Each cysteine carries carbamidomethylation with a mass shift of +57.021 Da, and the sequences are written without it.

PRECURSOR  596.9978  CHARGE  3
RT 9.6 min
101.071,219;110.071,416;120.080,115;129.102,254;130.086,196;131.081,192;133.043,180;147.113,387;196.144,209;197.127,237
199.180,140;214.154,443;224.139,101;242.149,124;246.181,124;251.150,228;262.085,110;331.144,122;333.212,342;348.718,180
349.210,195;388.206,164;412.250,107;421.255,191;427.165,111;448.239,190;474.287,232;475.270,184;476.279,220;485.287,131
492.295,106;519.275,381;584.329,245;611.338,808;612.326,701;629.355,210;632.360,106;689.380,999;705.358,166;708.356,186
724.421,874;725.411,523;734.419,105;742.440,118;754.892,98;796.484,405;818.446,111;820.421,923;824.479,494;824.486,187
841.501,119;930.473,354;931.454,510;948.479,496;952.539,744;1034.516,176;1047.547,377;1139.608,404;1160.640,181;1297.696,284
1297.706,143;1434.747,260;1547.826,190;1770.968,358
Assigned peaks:
147.11  y1
246.18  y2
333.21  y3
448.24  y4
519.28  y5
632.36  y6
689.38  y7
820.42  y8
948.48  y9
1047.55  y10
1160.64  y11
1297.70  y12
1434.75  y13
1547.83  y14
242.15  b2
492.30  b4
629.36  b5
742.44  b6
841.50  b7
421.26  b7++
485.29  b8++
129.10  y1-H2O
130.09  y1-NH3
930.47  y9-H2O
931.45  y9-NH3
224.14  b2-H2O
475.27  b4-NH3
611.34  b5-H2O
612.33  b5-NH3
724.42  b6-H2O
725.41  b6-NH3
824.48  b7-NH3
412.25  b7-H2O++
952.54  b8-NH3
476.28  b8-H2O++
1139.61  b10-H2O
101.07  a1
214.15  a2
251.15  int. IH
388.21  int. IHH
110.07  H immonium
Assignment: QIIHHLVQMGLADSVK [almost certain, 99%]
Calculated mass: 1787.9716 Da
Explained intensity: 77%
Bonds covered: 14 of 15

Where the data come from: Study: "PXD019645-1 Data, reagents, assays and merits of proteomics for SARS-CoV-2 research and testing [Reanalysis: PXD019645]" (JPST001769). The sample was digested using trypsin. Measured on Orbitrap Fusion Lumos.